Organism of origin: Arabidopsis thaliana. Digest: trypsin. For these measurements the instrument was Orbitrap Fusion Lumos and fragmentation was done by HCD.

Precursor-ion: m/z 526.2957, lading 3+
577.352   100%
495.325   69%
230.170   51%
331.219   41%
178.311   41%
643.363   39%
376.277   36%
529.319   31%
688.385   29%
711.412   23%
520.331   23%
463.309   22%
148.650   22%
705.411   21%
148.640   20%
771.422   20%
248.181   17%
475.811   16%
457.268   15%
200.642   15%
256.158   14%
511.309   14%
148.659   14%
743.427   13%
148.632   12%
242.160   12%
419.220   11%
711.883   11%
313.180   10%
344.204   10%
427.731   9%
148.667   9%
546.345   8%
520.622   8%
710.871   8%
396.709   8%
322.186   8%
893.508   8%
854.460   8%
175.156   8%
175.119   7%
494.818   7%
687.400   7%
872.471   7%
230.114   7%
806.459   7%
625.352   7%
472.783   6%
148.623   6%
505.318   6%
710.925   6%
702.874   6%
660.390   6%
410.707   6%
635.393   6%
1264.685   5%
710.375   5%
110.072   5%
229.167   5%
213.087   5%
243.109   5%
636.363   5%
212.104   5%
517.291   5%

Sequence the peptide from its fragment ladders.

Precursor at m/z 526.2957 and 3+, hence neutral mass 1575.865 Da.

Start at 19.018 (water plus a proton) and follow the y series from the C-terminus:
y1 376.277: +357.259 = K(+229.16)
y2 463.309: +87.032 = S
y3 520.331: +57.022 = G
y4 577.352: +57.021 = G
y5 705.411: +128.059 = Q
y6 806.459: +101.048 = T
Whole peptide (MH+) minus the last y ion: 770.41 = an unread stretch

b ions: N-terminus first, starting mass one proton (1.007):
b1 331.219: +330.212 = T with the terminal +229.16
b3 529.319: +198.100 = maybe P + T; order not shown
b4 643.363: +114.044 = N
b5 771.422: +128.059 = Q
b6 872.471: +101.049 = T

That gives (tmt)-T[gap 198.100]NQTQGGSK(tmt); these steps do not settle the rest.

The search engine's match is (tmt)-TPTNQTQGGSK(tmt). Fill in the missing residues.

198.100: PT, 198.100 by calculation
Whole peptide: calculated 1575.862 Da, measured 1575.865.

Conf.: very strong, 99%
Labelled peaks:
577.352  y4
230.170  cleaved tag
331.219  b1
643.363  b4
376.277  y1
529.319  b3
688.385  y5-NH3
520.331  y3
463.309  y2
705.411  y5
771.422  b5
511.309  b3-H2O
743.427  a5
344.204  y5-H2O^2+
520.622  prec-NH3^3+
854.460  b6-H2O
687.400  y5-H2O
872.471  b6
230.114  QT internal
806.459  y6
625.352  b4-H2O
243.109  NQ internal
212.104  QT-H2O internal